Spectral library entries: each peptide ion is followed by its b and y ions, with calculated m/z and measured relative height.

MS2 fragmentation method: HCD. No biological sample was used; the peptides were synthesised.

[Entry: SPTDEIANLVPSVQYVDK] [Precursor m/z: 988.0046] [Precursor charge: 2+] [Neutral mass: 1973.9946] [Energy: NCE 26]
147.113,0.02(y(1))  185.092,0.03(b(2))  262.140,0.06(y(2))  286.140,0.02(b(3))  361.208,0.04(y(3))  401.167,0.06(b(4))
524.271,0.07(y(4))  530.209,0.20(b(5))  643.293,0.17(b(6))  652.330,0.07(y(5))  714.330,0.09(b(7))  751.398,0.02(y(6))
828.373,0.07(b(8))  838.430,0.03(y(7))  935.483,1.00(y(8))  941.457,0.16(b(9))  1034.552,0.33(y(9))  1040.526,0.15(b(10))
1147.636,0.10(y(10))  1261.679,0.16(y(11))  1332.716,0.24(y(12))  1445.800,0.06(y(13))  1574.842,0.01(y(14))  1689.869,0.01(y(15))
END

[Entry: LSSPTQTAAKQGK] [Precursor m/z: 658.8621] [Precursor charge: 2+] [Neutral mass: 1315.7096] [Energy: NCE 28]
147.113,0.02(y(1))  201.123,0.04(b(2))  204.134,0.09(y(2))  332.193,0.07(y(3))  460.288,0.08(y(4))  466.762,0.04(y(9)^2+)
486.256,0.01(b(5))  515.288,1.00(y(10)^2+)  531.325,0.07(y(5))  558.804,0.80(y(11)^2+)  602.320,0.28(y(12)^2+)  703.410,0.16(y(7))
831.468,0.07(y(8))  932.516,0.06(y(9))  985.531,0.01(b(10))  1029.569,0.21(y(10))  1113.590,0.05(b(11))  1116.601,0.09(y(11))
1203.633,0.02(y(12))
END

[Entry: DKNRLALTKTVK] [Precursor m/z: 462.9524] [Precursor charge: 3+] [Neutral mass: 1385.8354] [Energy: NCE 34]
147.113,0.65(y(1))  244.129,0.04(b(2))  246.181,0.18(y(2))  257.640,0.18(b(4)^2+)  288.689,0.07(y(5)^2+)  314.182,0.11(b(5)^2+)
345.231,0.08(y(6)^2+)  347.229,0.23(y(3))  349.701,0.22(b(6)^2+)  406.243,0.14(b(7)^2+)  456.767,0.04(b(8)^2+)  475.324,0.15(y(4))
514.273,0.08(b(4))  515.343,0.11(y(9)^2+)  520.814,0.16(b(9)^2+)  571.338,0.36(b(10)^2+)  572.364,1.00(y(10)^2+)  576.372,0.39(y(5))
620.872,0.11(b(11)^2+)  627.357,0.07(b(5))  636.411,0.07(y(11)^2+)  689.456,0.24(y(6))  698.394,0.18(b(6))  760.493,0.12(y(7))
811.478,0.12(b(7))  873.577,0.03(y(8))  912.526,0.05(b(8))  1040.621,0.04(b(9))
END

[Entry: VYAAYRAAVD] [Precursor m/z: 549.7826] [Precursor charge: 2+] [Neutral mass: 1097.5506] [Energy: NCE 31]
134.045,0.03(y(1))  233.113,0.06(y(2))  263.139,0.36(b(2))  304.150,0.02(y(3))  334.176,0.12(b(3))  405.213,0.01(b(4))
433.730,0.03(b(8)^2+)  500.248,0.01(y(9)^2+)  531.289,0.05(y(5))  694.352,0.18(y(6))  765.389,0.31(y(7))  795.415,0.03(b(7))
836.426,1.00(y(8))  866.452,0.15(b(8))  965.520,0.03(b(9))  999.489,0.16(y(9))
END

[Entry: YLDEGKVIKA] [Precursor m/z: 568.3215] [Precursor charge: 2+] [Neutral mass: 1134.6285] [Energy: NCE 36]
218.150,0.52(y(2))  277.155,0.35(b(2))  331.234,0.09(y(3))  392.182,0.23(b(3))  430.248,0.05(y(8)^2+)  430.302,0.14(y(4))
486.790,0.10(y(9)^2+)  521.224,0.06(b(4))  558.397,0.08(y(5))  578.246,0.04(b(5))  615.419,0.26(y(6))  706.341,0.11(b(6))
744.461,0.25(y(7))  805.409,0.23(b(7))  859.488,1.00(y(8))  918.493,0.10(b(8))  972.572,0.24(y(9))
END